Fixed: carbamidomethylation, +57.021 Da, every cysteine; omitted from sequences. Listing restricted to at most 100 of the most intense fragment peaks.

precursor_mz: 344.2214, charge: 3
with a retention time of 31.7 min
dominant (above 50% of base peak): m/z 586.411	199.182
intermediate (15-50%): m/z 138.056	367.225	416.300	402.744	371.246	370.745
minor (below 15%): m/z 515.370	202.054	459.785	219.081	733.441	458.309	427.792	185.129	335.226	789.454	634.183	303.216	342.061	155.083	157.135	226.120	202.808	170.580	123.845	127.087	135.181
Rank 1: LLAM(+15.99)AVIRK (99%)
Modifications: oxidation on M4 | Elemental formula: C46H87N13O11S | Monoisotopic mass: 1029.6369 Da | Intensity explained: 66% | Backbone bonds with an ion: 6 of 8 | Protein: THAP domain-containing protein 11 (THAP11, Q96EK4) | Residues: 302-310 | Taxon: Homo sapiens | Measured neutral mass: 1029.642 Da | Order not fixed by the main ion series: R8-K9
Assignments: 586.411 (y5); 199.182 (a2); 367.225 (y6++); 416.300 (y3); 402.744 (y7++); 370.745 (y7-CH4SO++); 515.370 (y4); 219.081 (internal AM(+15.99)); 733.441 (y6); 185.129 (internal LA); 335.226 (y6-CH4SO++); 303.216 (y2); 157.135 (internal LA-CO)

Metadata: Taxon: Homo sapiens. The peptides result from digestion with trypsin. Fragmentation = HCD.